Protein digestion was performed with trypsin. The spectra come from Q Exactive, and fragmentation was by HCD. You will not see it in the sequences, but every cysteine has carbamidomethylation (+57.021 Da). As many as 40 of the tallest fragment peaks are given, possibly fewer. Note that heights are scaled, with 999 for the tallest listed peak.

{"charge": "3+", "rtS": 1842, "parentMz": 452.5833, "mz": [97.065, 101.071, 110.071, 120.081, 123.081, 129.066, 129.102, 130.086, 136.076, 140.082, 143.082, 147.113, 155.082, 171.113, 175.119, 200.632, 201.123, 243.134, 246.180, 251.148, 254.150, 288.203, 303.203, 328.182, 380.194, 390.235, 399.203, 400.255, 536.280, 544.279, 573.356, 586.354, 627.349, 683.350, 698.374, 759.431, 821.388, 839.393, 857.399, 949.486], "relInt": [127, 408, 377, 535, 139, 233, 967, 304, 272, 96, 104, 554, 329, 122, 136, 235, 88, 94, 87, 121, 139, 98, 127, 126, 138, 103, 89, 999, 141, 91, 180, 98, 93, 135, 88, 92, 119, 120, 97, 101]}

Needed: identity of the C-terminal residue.
Lysine, symbol K.

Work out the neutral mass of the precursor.
The expression (m/z − 1.00728) × 3 evaluates to 1354.728 Da.

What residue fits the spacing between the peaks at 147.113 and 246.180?
Spacing 99.067 -> valine (V), residue mass 99.068.

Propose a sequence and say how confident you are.
* GVLHEFSSVPGVK | 99%

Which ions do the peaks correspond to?
* 110.071 = imm(H)
* 120.081 = imm(F)
* 129.102 = a2
* 130.086 = y1-NH3
* 147.113 = y1
* 155.082 = internal PG
* 200.632 = y4(2+)
* 246.180 = y2
* 251.148 = internal LH
* 254.150 = internal VPG
* 303.203 = y3
* 380.194 = internal LHE
* 400.255 = y4
* 536.280 = b5
* 586.354 = y6
* 683.350 = b6
* 839.393 = b8-H2O
* 857.399 = b8
* 949.486 = y9

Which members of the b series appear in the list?
b5, b6 and b8.

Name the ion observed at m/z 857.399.
The peak at m/z 857.399 belongs to b8, i.e. the first 8 residues (GVLHEFSS), charge 1+.